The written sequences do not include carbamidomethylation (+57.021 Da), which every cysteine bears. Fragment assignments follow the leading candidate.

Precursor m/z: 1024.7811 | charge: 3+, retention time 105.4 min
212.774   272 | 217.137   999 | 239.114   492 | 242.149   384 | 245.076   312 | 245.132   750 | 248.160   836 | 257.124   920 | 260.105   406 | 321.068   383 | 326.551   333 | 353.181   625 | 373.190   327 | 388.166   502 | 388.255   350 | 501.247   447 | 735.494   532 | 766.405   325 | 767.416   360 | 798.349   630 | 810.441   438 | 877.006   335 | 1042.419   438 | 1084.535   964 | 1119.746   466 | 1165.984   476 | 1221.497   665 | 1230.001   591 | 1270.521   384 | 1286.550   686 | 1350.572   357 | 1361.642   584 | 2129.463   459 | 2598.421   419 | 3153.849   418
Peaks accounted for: 248.160: y2, 798.349: y6, 1042.419: y8, 1270.521: y10, 1165.984: y18 2+, 1230.001: y19 2+, 1286.550: y20 2+, 1350.572: y21 2+, 245.132: b2, 373.190: b3, 501.247: b4, 1221.497: y19-NH3 2+, 217.137: a2, 242.149: internal-QL, 245.076: internal-DE, 257.124: internal-QQ, 260.105: internal-MQ, 388.166: internal-MQQ
Shortlist:
1) LMQQLQDLEECREELDEDEYEETK, 0.90
Modified residues: only the fixed ones
Precursor error: -0.3 ppm
Backbone bonds with an ion: 9 of 23
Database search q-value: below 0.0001
Source protein: Leucine zipper and CTNNBIP1 domain containing (lzic, A0A8P4KFA3)
Location: 23-46
Observed mass: 3071.321 Da
Residues the ladder does not order: L1-M2, D7-E14, L15-D16, E17-D18, E19-E22, T23-K24

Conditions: This one is from Dicentrarchus labrax. Conditions of this sample: material: liver; time: 85 days of feeding. The digest was prepared with trypsin. The experiment used Q Exactive as its mass spectrometer.